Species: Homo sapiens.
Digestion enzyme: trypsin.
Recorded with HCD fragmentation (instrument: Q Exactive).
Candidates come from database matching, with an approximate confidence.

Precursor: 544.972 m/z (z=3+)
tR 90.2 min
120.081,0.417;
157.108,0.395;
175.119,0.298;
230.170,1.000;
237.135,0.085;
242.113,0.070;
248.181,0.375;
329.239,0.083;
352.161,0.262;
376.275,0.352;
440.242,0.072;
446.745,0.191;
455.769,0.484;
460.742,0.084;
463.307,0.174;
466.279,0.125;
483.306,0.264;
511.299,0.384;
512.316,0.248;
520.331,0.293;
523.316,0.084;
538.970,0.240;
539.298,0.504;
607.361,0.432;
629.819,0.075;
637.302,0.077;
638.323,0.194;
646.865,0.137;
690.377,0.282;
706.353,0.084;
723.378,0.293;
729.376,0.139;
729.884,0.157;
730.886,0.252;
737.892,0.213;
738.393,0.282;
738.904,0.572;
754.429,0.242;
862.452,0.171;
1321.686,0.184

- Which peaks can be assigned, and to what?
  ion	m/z
y1+	376.275
y2+	463.307
y3+	520.331
y4+	607.361
y5+	754.429
y6++	455.769
y10++	646.865
y11++	690.377
y12++	738.904
b5+	511.299
b7+	723.378
b8++	440.242
b2-NH3+	237.135
b7-NH3+	706.353
b8-NH3+	862.452
a5+	483.306
precursor-H2O+++	538.970
precursor-NH3+++	539.298
int PSG	242.113
imm. F	120.081
intact tag	230.170

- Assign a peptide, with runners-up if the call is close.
  RPSGIPDRFSGSK[TMT6plex], confident, 99%

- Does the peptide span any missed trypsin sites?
  Count: 1. Location: after R8.

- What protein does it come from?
  Immunoglobulin lambda variable 1-51 (IGLV1-51, P01701), residues 74 to 86.

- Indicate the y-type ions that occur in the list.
  y1, y2, y3, y4, y5, y6, y10, y11 and y12.

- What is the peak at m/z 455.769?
  Assignment for m/z 455.769: y6++, i.e. the last 6 residues (RFSGSK), charge 2+.